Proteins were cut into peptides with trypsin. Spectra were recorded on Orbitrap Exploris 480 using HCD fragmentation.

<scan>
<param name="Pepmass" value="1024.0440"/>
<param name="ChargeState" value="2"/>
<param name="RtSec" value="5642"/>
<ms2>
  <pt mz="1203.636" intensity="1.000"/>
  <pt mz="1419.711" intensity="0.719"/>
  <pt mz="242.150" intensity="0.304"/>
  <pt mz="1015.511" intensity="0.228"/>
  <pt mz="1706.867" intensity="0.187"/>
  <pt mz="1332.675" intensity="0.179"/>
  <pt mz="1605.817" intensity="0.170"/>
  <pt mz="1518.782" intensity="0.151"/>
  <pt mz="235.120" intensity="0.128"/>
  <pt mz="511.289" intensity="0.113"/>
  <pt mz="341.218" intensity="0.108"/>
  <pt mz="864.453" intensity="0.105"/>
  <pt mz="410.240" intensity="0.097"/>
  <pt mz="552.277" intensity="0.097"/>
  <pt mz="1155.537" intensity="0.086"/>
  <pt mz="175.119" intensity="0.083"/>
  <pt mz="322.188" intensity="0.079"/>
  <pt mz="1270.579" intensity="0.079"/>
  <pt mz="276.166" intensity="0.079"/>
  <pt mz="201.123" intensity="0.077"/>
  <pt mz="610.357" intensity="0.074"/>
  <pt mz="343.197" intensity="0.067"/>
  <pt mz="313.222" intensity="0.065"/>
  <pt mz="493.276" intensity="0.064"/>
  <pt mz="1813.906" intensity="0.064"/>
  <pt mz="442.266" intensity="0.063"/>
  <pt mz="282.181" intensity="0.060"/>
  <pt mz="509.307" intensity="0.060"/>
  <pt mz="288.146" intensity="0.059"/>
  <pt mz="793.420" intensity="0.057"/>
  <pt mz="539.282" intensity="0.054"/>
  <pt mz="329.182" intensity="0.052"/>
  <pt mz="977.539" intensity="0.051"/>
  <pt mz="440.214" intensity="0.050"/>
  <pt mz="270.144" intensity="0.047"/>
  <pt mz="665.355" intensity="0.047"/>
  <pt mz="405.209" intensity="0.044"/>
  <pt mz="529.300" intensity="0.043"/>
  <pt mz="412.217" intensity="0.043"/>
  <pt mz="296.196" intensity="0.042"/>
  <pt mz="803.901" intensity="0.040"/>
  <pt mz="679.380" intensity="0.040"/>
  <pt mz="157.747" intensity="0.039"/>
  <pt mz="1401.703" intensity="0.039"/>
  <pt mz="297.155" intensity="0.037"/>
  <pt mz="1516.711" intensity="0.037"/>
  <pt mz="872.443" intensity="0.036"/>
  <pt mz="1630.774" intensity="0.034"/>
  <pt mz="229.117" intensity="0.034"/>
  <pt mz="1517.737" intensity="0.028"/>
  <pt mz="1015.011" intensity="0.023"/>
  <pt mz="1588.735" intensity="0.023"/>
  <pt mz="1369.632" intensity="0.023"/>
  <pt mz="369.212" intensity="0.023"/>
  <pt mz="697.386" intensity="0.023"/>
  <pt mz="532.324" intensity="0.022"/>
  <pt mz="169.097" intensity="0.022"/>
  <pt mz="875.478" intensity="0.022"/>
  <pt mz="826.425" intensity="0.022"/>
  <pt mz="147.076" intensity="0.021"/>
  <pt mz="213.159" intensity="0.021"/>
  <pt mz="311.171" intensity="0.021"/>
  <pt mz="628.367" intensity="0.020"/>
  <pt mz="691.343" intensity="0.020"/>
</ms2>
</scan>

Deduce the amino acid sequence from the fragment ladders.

A precursor at m/z 1024.0440 with charge 2+ means a neutral mass of 2046.073 Da.

Reading the y ions from the C-terminus, with water plus a proton (19.018) as the start:
y1 175.119: +156.101 = R
y2 276.166: +101.047 = T
y3 405.209: +129.043 = E
y4 552.277: +147.068 = F
y5 665.355: +113.078 = L/I
y6 793.420: +128.065 = Q
y7 864.453: +71.033 = A
y8 977.539: +113.086 = L/I
y10 1203.636: +226.097 = tentatively E + P, order unknown
y11 1332.675: +129.039 = E
y12 1419.711: +87.036 = S
y13 1518.782: +99.071 = V
y14 1605.817: +87.035 = S
y15 1706.867: +101.050 = T
From the end of the y ladder to the whole peptide (MH+): 340.21 = a stretch of undetermined residues

b ladder as read from the N-terminus, with a proton (1.007) as the base:
b? 242.150: +241.143 = tentatively L/I + Q, order unknown
b? 341.218: +99.068 = V
b? 442.266: +101.048 = T
b? 529.300: +87.034 = S
b? 628.367: +99.067 = V

From these steps alone: (241.143 Da)VTSVSE(226.097 Da)LAQLFETR. Each L may be isoleucine.

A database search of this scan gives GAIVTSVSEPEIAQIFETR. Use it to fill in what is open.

The gap of 241.143 is GAI, calculated 241.143.
The gap of 226.097 is PE, calculated 226.095.
The peptide's calculated mass is 2046.063 Da.

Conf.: probable
Assignments: [(175.119, "y1+"), (201.123, "int VT"), (213.159, "int IV"), (242.150, "b3+"), (276.166, "y2+"), (313.222, "a4+"), (341.218, "b4+"), (405.209, "y3+"), (442.266, "b5+"), (511.289, "b6-H2O+"), (529.300, "b6+"), (539.282, "int PEIAQ"), (552.277, "y4+"), (610.357, "b7-H2O+"), (628.367, "b7+"), (665.355, "y5+"), (697.386, "b8-H2O+"), (793.420, "y6+"), (826.425, "b9-H2O+"), (864.453, "y7+"), (977.539, "y8+"), (1203.636, "y10+"), (1332.675, "y11+"), (1401.703, "y12-H2O+"), (1419.711, "y12+"), (1518.782, "y13+"), (1605.817, "y14+"), (1706.867, "y15+")]
Likely interfering peptide: HPALLFVDGVSSIGSMDFR, 2+, precursor 1024.52. Ions: b2+ 235.120, y2+ 322.188, b5+ 532.324, y12+ 1270.579, y13+ 1369.632, y14+ 1516.711, y17+ 1813.906